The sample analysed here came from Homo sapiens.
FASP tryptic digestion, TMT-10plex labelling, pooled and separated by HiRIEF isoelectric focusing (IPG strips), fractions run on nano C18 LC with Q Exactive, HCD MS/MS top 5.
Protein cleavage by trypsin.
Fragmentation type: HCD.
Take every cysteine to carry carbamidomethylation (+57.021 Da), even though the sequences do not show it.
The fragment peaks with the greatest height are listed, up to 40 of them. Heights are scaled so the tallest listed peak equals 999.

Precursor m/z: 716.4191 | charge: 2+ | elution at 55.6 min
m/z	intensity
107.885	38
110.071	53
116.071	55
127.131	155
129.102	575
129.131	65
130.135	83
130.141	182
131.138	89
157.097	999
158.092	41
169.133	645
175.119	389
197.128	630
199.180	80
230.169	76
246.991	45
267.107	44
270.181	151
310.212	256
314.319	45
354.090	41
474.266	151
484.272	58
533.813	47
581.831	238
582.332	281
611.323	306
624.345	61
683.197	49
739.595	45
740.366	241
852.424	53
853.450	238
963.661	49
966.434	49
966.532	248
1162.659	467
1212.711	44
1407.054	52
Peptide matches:
#1 [Carbamyl]-IIPVLLEHGLER [near certain, 99%]
PTMs: carbamylation on the N-terminus
Explained intensity: 80%
Cleavages seen: 8 of 11
Protein: DNA ligase 1 (LIG1, P18858)
Residues: 516-527
Organism: Homo sapiens
Measured neutral mass: 1430.824 Da
Order taken from the database: P3-V4, G9-E11
Fragment matches:
175.119: y(1) +R
474.266: y(4) +GLE
611.323: y(5) +H
740.366: y(6) +E
853.450: y(7) +L
966.532: y(8) +L
1162.659: y(10) +PV
581.831: y(10) 2+
157.097: b(1) +[Carbamyl]-I
270.181: b(2) +I
158.092: y(1)-NH3
129.102: a(1)
169.133: internal-PV-CO
197.128: internal-PV
267.107: internal-EH
310.212: internal-IPV
110.071: imm H
582.332: y(10) 2+ 13C